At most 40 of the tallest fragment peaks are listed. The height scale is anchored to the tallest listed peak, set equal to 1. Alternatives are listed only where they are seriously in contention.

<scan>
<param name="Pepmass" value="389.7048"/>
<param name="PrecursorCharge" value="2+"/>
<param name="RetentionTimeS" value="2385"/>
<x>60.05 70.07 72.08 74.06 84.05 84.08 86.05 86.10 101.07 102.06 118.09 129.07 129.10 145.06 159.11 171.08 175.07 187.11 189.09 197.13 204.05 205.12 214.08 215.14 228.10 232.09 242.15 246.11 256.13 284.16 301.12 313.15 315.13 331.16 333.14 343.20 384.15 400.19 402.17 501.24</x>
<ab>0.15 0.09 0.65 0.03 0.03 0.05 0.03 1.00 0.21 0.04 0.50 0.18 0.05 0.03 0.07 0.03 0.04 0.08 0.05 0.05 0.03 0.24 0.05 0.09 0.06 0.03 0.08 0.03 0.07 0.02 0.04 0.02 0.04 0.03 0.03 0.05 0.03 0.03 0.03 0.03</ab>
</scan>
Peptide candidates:
1. GAITSGSSV - 99%
Elemental formula: C31H55N9O14
Intensity explained: 84%
Protein: Unconventional myosin-X (MYO10, Q9HD67)
Observed mass: 777.395 Da
Marked peaks:
* 86.10 = L/I immonium
* 72.08 = V immonium
* 118.09 = y1
* 205.12 = y2
* 101.07 = a2
* 129.07 = b2
* 60.05 = S immonium
* 215.14 = internal IT
* 187.11 = y2-H2O
* 242.15 = b3
* 228.10 = internal TSG-H2O
* 189.09 = internal TS
* 343.20 = b4
* 214.08 = internal SGS-H2O
* 197.13 = internal IT-H2O
* 175.07 = internal SS
* 171.08 = internal TS-H2O
* 145.06 = internal SG
* 74.06 = T immonium
* 333.14 = internal TSGS
* 232.09 = internal SGS
* 331.16 = y4-H2O
* 246.11 = internal TSG

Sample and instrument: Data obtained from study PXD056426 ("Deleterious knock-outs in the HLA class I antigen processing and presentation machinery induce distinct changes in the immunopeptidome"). The biological material was derived from Homo sapiens. Experimental condition: strain: HAP1; material: cultured cells; extract: HLA class I immunopeptides (W6/32 immunoprecipitation). A protease was not used on the sample before the peptides were measured. Mass spectrometer: Q Exactive HF. Fragmentation method: HCD.